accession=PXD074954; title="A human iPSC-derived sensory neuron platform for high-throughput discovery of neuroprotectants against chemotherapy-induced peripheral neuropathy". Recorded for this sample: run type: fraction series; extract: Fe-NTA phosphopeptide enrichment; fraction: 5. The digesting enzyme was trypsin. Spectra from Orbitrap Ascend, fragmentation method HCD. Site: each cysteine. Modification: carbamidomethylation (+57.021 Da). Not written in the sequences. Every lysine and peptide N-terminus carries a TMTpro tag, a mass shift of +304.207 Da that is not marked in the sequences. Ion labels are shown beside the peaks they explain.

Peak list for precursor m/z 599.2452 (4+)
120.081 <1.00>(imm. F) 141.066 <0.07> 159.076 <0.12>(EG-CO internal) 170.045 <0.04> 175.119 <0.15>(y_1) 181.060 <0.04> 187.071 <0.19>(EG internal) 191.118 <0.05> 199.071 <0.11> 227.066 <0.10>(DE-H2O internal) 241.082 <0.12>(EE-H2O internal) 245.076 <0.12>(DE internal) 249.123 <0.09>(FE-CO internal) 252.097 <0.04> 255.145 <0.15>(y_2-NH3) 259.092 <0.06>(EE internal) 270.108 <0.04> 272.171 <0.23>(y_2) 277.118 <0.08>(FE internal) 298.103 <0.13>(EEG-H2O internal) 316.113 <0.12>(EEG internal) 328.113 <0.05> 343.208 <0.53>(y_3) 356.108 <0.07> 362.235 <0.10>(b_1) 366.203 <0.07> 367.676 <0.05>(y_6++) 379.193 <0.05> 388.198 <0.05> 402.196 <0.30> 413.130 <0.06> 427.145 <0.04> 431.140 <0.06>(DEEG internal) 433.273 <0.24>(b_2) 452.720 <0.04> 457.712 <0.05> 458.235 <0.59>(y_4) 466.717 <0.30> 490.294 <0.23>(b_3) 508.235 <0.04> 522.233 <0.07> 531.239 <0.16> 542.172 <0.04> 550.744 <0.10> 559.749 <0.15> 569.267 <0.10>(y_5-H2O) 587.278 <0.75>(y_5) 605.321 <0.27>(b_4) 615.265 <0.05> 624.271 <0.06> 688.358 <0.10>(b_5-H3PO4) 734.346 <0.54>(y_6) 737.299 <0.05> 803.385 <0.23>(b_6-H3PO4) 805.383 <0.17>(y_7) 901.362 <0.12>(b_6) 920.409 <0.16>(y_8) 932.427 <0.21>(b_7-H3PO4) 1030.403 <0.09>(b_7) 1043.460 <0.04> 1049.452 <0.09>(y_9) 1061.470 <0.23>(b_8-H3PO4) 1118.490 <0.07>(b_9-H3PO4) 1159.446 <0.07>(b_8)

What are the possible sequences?
GAGDT[Phospho]DEEGEEDAFEDAPR (confidence 0.99)

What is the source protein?
Formin-2 (FMN2, Q9NZ56), residues 341 to 359.

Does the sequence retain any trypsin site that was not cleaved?
None present.

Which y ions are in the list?
y1, y2, y3, y4, y5, y6, y7, y8 and y9.

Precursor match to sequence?
From the calculated m/z, 599.2449, an error of +0.5 ppm follows.